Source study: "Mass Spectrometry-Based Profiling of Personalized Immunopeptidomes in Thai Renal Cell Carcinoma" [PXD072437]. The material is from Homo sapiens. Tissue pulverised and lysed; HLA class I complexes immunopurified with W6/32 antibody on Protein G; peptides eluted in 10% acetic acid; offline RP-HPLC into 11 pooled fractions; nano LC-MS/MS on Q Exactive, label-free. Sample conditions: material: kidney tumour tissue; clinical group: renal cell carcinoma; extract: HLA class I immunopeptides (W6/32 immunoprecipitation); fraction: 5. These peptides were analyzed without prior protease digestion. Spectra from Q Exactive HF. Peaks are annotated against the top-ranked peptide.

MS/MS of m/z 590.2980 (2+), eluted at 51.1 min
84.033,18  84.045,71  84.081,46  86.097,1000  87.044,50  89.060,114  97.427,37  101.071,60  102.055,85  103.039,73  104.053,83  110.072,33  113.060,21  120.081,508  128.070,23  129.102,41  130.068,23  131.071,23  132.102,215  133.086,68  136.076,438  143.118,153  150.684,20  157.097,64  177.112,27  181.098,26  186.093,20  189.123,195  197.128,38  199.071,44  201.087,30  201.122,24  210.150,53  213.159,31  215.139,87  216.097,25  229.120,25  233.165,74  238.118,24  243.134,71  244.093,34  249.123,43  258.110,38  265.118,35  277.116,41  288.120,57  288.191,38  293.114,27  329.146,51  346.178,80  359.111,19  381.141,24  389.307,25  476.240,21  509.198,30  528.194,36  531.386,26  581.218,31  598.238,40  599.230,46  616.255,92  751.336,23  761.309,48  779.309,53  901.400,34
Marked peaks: imm E-H2O at 84.045, imm L/I at 86.097, a1 at 101.071, imm E at 102.055, int VG-CO at 129.102, y1 at 132.102, imm Y at 136.076, int VG at 157.097, y2 at 189.123, int EA at 201.087, int LV at 213.159, b2 at 258.110, int EAS at 288.120, y3 at 288.191, b3 at 329.146, b5-NH3 at 528.194, b6-H2O at 598.238, b6-NH3 at 599.230, b6 at 616.255, b7-H2O at 761.309, b7 at 779.309
Top candidate: QEASEAYLVGL
Certainty: high, 99%
Competing matches: none
Modified residues: none | Formula: C52H82N12O19 | Theoretical neutral mass: 1178.5819 Da | Matched intensity: 54% | Measured neutral mass: 1178.581 Da | Order taken from the database: Q1-E2, S4-A6